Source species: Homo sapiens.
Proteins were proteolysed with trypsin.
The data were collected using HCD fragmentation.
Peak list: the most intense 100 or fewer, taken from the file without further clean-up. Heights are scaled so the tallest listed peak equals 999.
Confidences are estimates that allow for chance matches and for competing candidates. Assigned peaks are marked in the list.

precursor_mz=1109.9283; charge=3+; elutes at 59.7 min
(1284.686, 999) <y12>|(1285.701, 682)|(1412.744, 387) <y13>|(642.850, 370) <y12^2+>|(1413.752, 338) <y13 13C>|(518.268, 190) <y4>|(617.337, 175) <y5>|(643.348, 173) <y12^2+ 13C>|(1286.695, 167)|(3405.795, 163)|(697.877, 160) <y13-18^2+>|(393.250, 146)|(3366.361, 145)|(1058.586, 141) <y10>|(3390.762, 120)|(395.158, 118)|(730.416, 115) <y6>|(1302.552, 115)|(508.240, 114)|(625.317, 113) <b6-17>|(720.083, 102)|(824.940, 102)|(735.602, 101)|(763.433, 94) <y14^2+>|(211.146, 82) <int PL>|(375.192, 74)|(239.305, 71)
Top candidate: QVDSIVWTFNTTPLVTIQPEGGTIIVTQNR
Confidence: 60%